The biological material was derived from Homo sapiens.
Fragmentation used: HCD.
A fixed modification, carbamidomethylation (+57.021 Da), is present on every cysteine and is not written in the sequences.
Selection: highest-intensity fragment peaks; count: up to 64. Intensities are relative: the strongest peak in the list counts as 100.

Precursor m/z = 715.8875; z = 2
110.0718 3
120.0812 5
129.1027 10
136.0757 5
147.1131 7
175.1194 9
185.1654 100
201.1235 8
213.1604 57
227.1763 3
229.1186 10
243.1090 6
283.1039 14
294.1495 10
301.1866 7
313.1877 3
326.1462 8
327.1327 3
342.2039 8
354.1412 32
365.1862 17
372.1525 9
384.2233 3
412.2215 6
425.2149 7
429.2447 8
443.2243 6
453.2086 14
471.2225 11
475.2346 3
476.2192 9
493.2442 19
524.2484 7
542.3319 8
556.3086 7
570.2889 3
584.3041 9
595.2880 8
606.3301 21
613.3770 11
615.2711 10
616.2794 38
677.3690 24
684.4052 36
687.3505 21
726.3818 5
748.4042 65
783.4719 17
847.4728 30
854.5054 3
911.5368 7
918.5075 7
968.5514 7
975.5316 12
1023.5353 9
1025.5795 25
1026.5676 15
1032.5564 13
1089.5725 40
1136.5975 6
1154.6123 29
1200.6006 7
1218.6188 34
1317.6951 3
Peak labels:
* 147.1131 = y1
* 294.1495 = y2
* 365.1862 = y3
* 493.2442 = y4
* 606.3301 = y5
* 677.3690 = y6
* 748.4042 = y7
* 847.4728 = y8
* 918.5075 = y9
* 975.5316 = y10
* 1032.5564 = y11
* 1089.5725 = y12
* 1218.6188 = y13
* 1317.6951 = y14
* 213.1604 = b2
* 342.2039 = b3
* 584.3041 = b7
* 129.1027 = y1-H2O
* 301.1866 = y3-CH4SO
* 429.2447 = y4-CH4SO
* 475.2346 = y4-H2O
* 476.2192 = y4-NH3
* 542.3319 = y5-CH4SO
* 684.4052 = y7-CH4SO
* 783.4719 = y8-CH4SO
* 911.5368 = y10-CH4SO
* 968.5514 = y11-CH4SO
* 1025.5795 = y12-CH4SO
* 1154.6123 = y13-CH4SO
* 1200.6006 = y13-H2O
* 185.1654 = a2
* 556.3086 = a7
* 201.1235 = int. VE-CO
* 229.1186 = int. VE
* 243.1090 = int. GGGA
* 313.1877 = int. ALQ
* 384.2233 = int. AALQ
Best candidate: IVEGGGAVAALQAM(ox)K - 0.99
Modified residues: oxidation on M14
Chemical formula: C61H107N17O20S
Error: +0.4 ppm
Intensity explained: 71%
Source protein: Armadillo repeat-containing protein 6 (ARMC6, Q6NXE6)
Measured neutral mass: 1429.760 Da
Residues the ladder does not order: none